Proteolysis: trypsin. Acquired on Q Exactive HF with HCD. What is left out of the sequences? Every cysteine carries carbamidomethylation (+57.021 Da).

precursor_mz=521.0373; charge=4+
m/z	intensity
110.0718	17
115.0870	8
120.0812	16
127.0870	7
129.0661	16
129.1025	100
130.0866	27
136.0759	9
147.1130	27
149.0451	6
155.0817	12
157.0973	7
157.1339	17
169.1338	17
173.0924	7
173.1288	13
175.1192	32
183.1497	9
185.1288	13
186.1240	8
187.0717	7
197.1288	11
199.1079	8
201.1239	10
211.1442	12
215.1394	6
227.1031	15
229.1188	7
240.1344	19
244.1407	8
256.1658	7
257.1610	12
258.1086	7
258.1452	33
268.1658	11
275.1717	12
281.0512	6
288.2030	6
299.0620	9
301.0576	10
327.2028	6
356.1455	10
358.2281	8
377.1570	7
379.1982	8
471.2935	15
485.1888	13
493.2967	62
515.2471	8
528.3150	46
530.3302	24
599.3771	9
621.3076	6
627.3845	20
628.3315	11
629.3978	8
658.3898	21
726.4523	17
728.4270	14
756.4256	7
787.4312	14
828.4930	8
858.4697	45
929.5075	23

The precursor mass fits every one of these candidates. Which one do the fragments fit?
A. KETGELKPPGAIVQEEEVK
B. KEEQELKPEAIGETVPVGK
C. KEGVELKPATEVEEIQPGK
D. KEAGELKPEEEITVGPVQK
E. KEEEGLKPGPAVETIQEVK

KEAGELKPEEEITVGPVQK, labeled D. Looking at matched b and y ions, we get 2 for A, 3 for B, 2 for C, 10 for D and 2 for E.

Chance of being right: 99%
Peak assignments: y1-H2O = 129.1025, y5 = 528.3150, b2 = 258.1452, y1-NH3 = 130.0866, y1 = 147.1130, y6 = 627.3845, b2-H2O = 240.1344, y4 = 471.2935, y7 = 728.4270, int(PEEE) = 485.1888, y2-H2O = 257.1610, y2 = 275.1717, b6 = 628.3315, int(PEE) = 356.1455, b5 = 515.2471, b7 = 756.4256, int(EAG) = 258.1086
Probably co-isolated: LAAEQELIR (2+), giving y1 = 175.1192, b2 = 185.1288, b3 = 256.1658, y2 = 288.2030, y4 = 530.3302, y5 = 658.3898, y6 = 787.4312, y7 = 858.4697, y8 = 929.5075